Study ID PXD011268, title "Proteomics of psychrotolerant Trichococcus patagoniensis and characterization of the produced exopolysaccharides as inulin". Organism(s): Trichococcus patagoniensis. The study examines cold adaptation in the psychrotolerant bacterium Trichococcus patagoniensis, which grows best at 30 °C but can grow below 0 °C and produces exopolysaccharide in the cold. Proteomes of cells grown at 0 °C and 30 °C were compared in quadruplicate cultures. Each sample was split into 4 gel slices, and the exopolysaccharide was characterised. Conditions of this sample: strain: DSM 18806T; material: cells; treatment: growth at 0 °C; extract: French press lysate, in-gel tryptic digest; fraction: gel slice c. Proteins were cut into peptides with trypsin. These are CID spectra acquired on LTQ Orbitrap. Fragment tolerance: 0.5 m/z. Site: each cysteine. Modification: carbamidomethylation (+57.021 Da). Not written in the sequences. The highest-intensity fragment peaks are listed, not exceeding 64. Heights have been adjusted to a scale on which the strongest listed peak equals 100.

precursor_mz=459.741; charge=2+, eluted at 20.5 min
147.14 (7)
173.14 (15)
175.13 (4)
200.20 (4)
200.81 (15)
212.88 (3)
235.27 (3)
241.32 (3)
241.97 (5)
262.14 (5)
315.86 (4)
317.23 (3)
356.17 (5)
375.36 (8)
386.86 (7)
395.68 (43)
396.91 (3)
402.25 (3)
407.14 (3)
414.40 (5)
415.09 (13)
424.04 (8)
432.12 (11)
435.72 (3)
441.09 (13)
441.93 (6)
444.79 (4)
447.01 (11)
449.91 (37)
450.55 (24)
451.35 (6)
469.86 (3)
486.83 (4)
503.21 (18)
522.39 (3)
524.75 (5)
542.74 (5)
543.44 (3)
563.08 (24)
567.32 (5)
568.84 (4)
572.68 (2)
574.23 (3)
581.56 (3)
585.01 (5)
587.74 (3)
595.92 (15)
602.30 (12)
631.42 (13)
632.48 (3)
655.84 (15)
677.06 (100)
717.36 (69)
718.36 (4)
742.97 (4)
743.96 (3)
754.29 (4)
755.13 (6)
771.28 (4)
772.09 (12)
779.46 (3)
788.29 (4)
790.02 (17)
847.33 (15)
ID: AGINMDAVK (confidence 99%)
Modified residues: none | Backbone bonds with an ion: 7 of 8 | Taxon: Trichococcus patagoniensis | Measured neutral mass: 917.467 Da
Assignments:
677.06	y(6)
395.68	y(7)++
563.08	y(5)
450.55	p-H2O++
790.02	y(7)
847.33	y(8)
415.09	y(4)-NH3 or y(8)-H2O++
772.09	b(8)
602.30	b(6)
432.12	y(4)
424.04	y(8)++
147.14	y(1)
755.13	b(8)-NH3
241.97	b(3)
585.01	b(6)-NH3
356.17	b(4)
754.29	b(8)-H2O
317.23	y(3)